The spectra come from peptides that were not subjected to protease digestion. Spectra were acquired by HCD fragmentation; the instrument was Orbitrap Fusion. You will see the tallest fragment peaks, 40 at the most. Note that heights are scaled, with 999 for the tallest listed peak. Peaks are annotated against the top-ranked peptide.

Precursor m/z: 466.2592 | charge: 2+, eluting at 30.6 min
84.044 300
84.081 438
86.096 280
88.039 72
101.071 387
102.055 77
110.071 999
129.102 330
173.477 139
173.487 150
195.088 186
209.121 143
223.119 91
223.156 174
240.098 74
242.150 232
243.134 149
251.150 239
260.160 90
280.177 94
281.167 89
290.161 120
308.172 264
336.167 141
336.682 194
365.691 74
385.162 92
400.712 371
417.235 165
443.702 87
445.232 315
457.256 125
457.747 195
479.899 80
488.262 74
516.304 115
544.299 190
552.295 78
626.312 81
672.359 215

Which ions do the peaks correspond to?
y2 +QL 260.160
b2 +HL 251.150
b3 +G 308.172
b4 +H 445.232
b4 2+ 223.119
b5 +V 544.299
b6 +Q 672.359
b6 2+ 336.682
b7 2+ +Q 400.712
y2-H2O 242.150
y2-NH3 243.134
b3-H2O 290.161
a2 223.156
a3 280.177
a4 417.235
a5 516.304
precursor-H2O 2+ 457.256
precursor-NH3 2+ 457.747
int(GH) 195.088
Imm-Q-NH3 84.044
Imm-L/I 86.096
Imm-Q 101.071
Imm-H 110.071

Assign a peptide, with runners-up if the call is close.
1. HLGHVQQL: 0.98